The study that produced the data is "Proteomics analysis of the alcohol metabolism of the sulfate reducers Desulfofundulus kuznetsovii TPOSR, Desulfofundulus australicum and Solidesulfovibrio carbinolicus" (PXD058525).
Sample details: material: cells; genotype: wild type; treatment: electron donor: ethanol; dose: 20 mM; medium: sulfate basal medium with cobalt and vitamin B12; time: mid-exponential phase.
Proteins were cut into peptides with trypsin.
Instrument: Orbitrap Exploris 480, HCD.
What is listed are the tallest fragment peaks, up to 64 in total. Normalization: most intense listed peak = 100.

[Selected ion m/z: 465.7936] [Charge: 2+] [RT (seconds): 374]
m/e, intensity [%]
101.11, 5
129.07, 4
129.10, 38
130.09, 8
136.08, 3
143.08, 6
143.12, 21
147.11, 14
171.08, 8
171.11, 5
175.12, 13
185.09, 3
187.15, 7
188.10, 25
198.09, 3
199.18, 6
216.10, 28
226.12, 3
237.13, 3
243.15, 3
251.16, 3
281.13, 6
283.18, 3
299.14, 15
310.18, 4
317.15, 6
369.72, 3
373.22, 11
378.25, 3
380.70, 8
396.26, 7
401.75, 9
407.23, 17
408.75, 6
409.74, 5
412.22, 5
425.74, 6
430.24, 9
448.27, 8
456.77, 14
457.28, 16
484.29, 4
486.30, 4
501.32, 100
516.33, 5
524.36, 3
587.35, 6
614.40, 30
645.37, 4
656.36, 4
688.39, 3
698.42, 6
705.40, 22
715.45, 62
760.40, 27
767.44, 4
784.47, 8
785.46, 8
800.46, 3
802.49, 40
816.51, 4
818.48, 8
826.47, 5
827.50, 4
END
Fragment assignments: [(147.11, "y1"), (310.18, "y2"), (407.23, "y3"), (802.49, "y7"), (401.75, "y7^2"), (283.18, "b3"), (524.36, "b5"), (784.47, "b7"), (129.10, "y1-H2O"), (130.09, "y1-NH3"), (785.46, "y7-NH3"), (767.44, "b7-NH3"), (101.11, "a1"), (457.28, "precursor-NH3^2"), (136.08, "imm Y")]
First choice: KPGKLPYK (90%) / KPGLKPYK (5%)
Precursor error: +3.0 ppm; Intensity explained: 24%; Bond coverage: 5 of 7; Protein: Adenine phosphoribosyltransferase (apt, A0A4P6HLM6); Protein positions: 79-86; Order taken from the database: P2-G3, K4-L5
Likely interfering peptide: NTTIPTRK, 2+, precursor 465.77. Ions: b2 216.10, b3 317.15, y4 501.32, y5 614.40, y6 715.45